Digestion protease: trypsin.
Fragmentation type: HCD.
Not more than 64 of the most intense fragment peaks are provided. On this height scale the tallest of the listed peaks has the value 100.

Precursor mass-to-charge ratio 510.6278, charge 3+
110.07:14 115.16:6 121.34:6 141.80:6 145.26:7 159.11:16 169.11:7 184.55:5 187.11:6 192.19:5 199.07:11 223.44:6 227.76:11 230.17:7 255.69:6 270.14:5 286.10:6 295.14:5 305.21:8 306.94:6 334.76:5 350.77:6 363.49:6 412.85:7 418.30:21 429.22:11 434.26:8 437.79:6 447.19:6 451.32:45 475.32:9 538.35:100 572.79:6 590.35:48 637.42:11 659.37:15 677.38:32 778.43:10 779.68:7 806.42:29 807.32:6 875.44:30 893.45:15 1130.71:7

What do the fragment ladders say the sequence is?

With m/z 510.6278 and charge 3+, the precursor has a neutral mass of 1528.862 Da.

For the y series, read from the C-terminus and start from water plus a proton (19.018):
y1 451.32: +432.30 = K(+304.21)
y2 538.35: +87.03 = S
y3 637.42: +99.07 = V
The last y ion falls 892.45 short of MH+, which corresponds to a gap that this step does not resolve

b series, read from the N-terminus, beginning at a proton (1.007):
b1 418.30: +417.29 = L/I with the terminal +304.21
b2 475.32: +57.02 = G
b3 590.35: +115.03 = D
b4 677.38: +87.03 = S
b5 806.42: +129.04 = E
b6 893.45: +87.03 = S
Interval from the last b ion to the full peptide (MH+ less H2O): 618.41 = a gap that this step does not resolve

For the matched peptide, (tmtpro)-LGDSESVSK(tmtpro), the calculated mass is 1528.859 Da. The steps do not tell L from I, so the letters chosen there are not shown by the ladders.

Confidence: very strong, 99%
Fragment matches:
| m/z | ion |
|---|---|
| 159.11 | internal SV-CO |
| 187.11 | internal SV |
| 305.21 | cleaved tag |
| 418.30 | b1 |
| 451.32 | y1 |
| 475.32 | b2 |
| 538.35 | y2 |
| 590.35 | b3 |
| 637.42 | y3 |
| 659.37 | b4-H2O |
| 677.38 | b4 |
| 778.43 | a5 |
| 806.42 | b5 |
| 875.44 | b6-H2O |
| 893.45 | b6 |